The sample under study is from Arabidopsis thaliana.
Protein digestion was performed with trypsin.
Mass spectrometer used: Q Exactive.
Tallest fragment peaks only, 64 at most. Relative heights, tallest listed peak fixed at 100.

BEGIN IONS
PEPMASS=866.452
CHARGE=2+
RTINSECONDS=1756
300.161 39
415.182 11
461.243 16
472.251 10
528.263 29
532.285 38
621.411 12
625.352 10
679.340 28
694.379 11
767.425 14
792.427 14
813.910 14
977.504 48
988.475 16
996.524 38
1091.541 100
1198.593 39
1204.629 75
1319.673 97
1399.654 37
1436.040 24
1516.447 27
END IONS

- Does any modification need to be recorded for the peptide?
  No, nothing to report.

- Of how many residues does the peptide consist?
  Number of residues: 16.

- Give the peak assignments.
    300.161 b3
  461.243 y4
  528.263 b5
  679.340 y6
  792.427 y7
  977.504 y9
  1091.541 y10
  1204.629 y11
  1319.673 y12

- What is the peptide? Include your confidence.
  ADLLDINGQIFAEQGK
Certainty: 99%
Alternatives: none

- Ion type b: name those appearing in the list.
  b3 and b5.

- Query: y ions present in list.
  y4, y6, y7, y9, y10, y11 and y12.

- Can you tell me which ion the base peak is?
  Peak at m/z 1091.541, assigned y10: the last 10 residues (NGQIFAEQGK), charge 1+.

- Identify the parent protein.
  Malate dehydrogenase [NADP], chloroplastic (At5g58330, Q8H1E2), residues 194 to 209; the same sequence is also encoded elsewhere (other genes: 2).